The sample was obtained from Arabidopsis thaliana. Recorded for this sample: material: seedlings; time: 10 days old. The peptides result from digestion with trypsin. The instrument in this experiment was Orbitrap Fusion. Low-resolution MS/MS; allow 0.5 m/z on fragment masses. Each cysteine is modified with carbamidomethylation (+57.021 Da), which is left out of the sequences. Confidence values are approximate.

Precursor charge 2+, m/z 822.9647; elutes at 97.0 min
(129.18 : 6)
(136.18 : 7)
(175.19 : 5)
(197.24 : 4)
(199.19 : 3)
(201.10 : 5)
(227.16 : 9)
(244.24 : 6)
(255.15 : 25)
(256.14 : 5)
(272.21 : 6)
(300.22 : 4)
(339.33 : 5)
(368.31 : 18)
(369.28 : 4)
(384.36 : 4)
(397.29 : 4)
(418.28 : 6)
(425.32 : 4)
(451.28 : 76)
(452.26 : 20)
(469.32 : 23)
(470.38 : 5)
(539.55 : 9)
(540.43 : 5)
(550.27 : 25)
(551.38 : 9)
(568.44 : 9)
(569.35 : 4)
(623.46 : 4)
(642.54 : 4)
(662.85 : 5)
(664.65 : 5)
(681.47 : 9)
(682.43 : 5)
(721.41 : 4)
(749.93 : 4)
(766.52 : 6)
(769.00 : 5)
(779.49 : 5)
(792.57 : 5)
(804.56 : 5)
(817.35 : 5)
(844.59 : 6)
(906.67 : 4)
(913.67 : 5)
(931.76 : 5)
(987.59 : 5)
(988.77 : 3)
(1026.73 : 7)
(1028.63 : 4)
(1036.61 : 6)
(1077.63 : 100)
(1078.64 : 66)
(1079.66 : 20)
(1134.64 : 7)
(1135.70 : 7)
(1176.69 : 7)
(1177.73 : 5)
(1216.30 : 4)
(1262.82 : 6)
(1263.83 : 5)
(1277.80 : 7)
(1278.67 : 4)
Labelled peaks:
397.29 y3 +YSK
623.46 y5 +II
1077.63 y10
539.55 y10^2+
1176.69 y11 +V
1277.80 y12 +T
255.15 b2 +[Delta:H(2)C(2)]-ID
368.31 b3 +I
469.32 b4 +T
568.44 b5 +V
766.52 b7 +PT
1135.70 b11
129.18 y1-H2O
804.56 y7-H2O
451.28 b4-H2O
550.27 b5-H2O
227.16 a2
136.18 immonium Y
369.28 b3 M+1
452.26 b4-H2O M+1
470.38 b4 M+1
551.38 b5-H2O M+1
569.35 b5 M+1
1078.64 y10 M+1
1177.73 y11 M+1
1278.67 y12 M+1
Proposed sequence: [Delta:H(2)C(2)]-IDITVPTGAQIIYSK
Certainty: fairly high
Modifications: an acetaldehyde adduct on the N-terminus; Explained intensity: 70%; Cleavages seen: 8 of 14; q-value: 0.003; Protein's organism: Arabidopsis thaliana; Observed mass: 1643.915 Da; Order taken from the database: I1-D2, P6-T7, G8-Q10, Y13-K15